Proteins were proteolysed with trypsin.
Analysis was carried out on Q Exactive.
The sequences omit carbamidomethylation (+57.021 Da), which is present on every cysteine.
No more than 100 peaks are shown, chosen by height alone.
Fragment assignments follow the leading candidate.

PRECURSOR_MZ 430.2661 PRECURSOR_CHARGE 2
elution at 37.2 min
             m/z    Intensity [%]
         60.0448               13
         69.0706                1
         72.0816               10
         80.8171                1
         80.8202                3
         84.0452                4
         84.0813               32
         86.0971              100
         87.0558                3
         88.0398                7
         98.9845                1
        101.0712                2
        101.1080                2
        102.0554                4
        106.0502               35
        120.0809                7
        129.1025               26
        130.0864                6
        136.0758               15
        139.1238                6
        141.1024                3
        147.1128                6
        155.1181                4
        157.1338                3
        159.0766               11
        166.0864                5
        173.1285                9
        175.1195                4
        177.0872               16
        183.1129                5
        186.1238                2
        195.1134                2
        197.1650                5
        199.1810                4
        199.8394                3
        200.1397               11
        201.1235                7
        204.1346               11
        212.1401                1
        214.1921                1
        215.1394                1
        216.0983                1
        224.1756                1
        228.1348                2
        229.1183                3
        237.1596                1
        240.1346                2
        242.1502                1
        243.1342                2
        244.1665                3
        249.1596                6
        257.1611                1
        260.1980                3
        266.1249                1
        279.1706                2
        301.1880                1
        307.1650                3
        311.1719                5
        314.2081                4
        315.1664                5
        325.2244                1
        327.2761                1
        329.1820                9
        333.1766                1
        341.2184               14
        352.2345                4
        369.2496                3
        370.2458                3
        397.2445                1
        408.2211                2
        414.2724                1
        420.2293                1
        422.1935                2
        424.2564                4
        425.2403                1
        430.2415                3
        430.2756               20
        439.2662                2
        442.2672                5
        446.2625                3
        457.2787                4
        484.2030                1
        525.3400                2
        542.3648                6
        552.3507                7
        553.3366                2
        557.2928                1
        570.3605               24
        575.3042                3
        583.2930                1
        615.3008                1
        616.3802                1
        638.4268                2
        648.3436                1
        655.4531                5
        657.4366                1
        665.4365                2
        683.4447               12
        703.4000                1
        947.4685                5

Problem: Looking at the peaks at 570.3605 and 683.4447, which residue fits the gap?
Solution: Gap of 113.0842 observed, consistent with residue mass 113.0841 for leucine or isoleucine (L/I).

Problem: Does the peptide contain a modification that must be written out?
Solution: The answer is no.

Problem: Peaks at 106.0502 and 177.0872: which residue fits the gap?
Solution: For a gap of 71.0370, the match is alanine (A), with residue mass 71.0371.

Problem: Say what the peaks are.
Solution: 86.0971 [imm. L/I]; 106.0502 [y1]; 84.0813 [imm. K-NH3]; 570.3605 [b5]; 177.0872 [y2]; 60.0448 [imm. S]; 683.4447 [b6]; 159.0766 [y2-H2O]; 329.1820 [internal IQS]; 173.1285 [internal SL-CO]; 552.3507 [b5-H2O]; 201.1235 [internal SL]; 88.0398 [y1-H2O]; 542.3648 [a5]; 442.2672 [internal IQSL]; 183.1129 [internal SL-H2O]; 655.4531 [a6]; 311.1719 [internal IQS-H2O]; 457.2787 [b4]; 84.0452 [imm. Q-NH3]; 314.2081 [internal SLL]; 352.2345 [b3-H2O]; 370.2458 [b3]; 101.0712 [imm. Q]; 101.1080 [a1]; 439.2662 [b4-H2O]; 553.3366 [b5-NH3]; 665.4365 [b6-H2O]; 242.1502 [internal IQ]; 216.0983 [internal QS]; 224.1756 [b2-H2O]; 214.1921 [a2]

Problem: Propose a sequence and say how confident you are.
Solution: {"KIQSLLAS": "98%"}
Another precursor seems to contribute: NLLDEKEIEGK, charge 3, m/z 429.90; its peaks: 147.1128 [y1]; 204.1346 [y2]; 228.1348 [b2]; 333.1766 [y3]; 341.2184 [b3]; 446.2625 [y4]; 575.3042 [y5]; 703.4000 [y6]; 947.4685 [y8]